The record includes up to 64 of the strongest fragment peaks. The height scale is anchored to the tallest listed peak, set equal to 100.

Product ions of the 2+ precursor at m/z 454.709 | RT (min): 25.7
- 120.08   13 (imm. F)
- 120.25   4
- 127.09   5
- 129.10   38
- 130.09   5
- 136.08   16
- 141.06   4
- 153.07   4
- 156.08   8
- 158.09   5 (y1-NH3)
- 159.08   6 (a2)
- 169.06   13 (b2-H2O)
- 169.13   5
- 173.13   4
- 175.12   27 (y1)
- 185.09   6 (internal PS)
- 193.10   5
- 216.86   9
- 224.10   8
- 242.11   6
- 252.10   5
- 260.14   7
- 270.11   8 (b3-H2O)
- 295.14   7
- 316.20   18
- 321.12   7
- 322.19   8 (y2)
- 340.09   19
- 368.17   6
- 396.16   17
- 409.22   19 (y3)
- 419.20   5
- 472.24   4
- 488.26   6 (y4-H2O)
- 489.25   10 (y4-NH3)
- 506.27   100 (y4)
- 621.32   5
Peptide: EGTDPSFR
Est. probability: 98%
Next best: -
Modified residues: none
Calculated monoisotopic mass: 907.4036 Da
Matched intensity: 50%
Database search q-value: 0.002
Measured neutral mass: 907.403 Da

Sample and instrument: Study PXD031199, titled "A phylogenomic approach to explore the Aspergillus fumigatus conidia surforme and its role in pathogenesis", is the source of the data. For digestion, trypsin was used. The instrument used was Q Exactive HF.